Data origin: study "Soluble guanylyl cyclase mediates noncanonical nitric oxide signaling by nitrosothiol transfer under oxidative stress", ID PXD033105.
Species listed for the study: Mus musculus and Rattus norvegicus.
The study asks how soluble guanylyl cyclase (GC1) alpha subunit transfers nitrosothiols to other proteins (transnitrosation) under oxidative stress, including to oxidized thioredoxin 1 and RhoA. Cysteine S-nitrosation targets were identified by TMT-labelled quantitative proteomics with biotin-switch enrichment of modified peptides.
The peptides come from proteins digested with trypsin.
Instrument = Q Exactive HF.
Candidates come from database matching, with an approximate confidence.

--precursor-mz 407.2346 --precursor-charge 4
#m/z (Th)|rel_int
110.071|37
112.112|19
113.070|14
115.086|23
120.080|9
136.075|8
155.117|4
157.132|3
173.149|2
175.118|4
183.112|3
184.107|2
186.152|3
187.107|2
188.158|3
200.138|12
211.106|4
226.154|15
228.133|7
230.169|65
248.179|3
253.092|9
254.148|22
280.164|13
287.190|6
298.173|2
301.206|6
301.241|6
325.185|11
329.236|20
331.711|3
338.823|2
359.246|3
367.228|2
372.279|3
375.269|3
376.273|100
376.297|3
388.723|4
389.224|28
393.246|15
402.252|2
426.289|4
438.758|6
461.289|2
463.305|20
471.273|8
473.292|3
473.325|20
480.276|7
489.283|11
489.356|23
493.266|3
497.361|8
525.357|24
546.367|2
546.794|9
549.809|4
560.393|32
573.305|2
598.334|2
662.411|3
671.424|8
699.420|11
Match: [+229.1629]-VPVHDVTDASK[+229.1629]
Chance of being right: 99%
Lower-ranked matches: none found
Chemical formula: C66[13C]8H122N16[15N]2O22; Monoisotopic mass: 1624.9190 Da; Precursor error: -6.0 ppm; Intensity explained: 52%; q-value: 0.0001; Order not shown by the fragments: none
Interpreted peaks:
110.071: immonium H
230.169: whole tag
253.092: HD internal
301.241: a1
325.185: y4++
329.236: b1
331.711: b4++
359.246: y1-NH3
376.273: y1
389.224: b5++
426.289: b2
438.758: b6++
463.305: y2
480.276: b7-H2O++
489.283: b7++
497.361: a3
525.357: b3
546.794: b8++
573.305: b9-H2O++
662.411: b4